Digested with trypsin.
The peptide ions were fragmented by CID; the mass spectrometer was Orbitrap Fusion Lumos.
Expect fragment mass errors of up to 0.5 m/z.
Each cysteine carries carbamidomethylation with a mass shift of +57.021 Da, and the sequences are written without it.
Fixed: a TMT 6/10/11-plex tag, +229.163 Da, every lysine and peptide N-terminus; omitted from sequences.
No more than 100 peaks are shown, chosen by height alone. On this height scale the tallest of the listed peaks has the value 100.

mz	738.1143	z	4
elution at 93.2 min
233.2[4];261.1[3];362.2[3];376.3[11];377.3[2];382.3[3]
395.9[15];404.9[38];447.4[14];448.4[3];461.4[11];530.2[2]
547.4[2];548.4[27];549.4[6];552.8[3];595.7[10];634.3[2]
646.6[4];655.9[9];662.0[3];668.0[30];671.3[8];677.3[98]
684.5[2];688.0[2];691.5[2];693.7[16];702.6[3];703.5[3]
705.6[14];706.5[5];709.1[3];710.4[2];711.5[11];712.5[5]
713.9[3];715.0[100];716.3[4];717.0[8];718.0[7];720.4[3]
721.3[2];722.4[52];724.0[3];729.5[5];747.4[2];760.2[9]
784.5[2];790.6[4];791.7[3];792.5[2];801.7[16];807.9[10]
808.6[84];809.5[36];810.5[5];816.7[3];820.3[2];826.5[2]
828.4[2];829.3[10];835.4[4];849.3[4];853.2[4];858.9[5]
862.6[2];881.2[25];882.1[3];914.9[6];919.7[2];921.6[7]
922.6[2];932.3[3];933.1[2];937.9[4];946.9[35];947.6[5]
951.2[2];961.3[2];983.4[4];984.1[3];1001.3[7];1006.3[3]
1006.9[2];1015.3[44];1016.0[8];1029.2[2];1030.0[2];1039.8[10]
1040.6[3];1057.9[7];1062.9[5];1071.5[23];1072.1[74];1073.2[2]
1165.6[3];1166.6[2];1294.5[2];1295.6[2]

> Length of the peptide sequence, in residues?
The peptide is 21 residues long.

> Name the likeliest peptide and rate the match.
M[Oxidation]SLQTDEDEHSIEMHLPYTAK (very strong)

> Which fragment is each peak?
715.0,b16(3+)
677.3,y15(3+) or b15(3+)
808.6,y5
1015.3,y15(2+) or b15(2+)
404.9,y5(2+)
809.5,y5 M+1
946.9,b14(2+)
548.4,y3
881.2,b13(2+)
1071.5,b16(2+)
801.7,b18(3+)
447.4,y2
711.5,y4
461.4,y6(2+) or b6(2+)
376.3,y1
595.7,y13(3+) or y8(2+)
760.2,y11(2+) or b11(2+)
712.5,y4 M+1
1165.6,b8
448.4,y2 M+1
1166.6,b8 M+1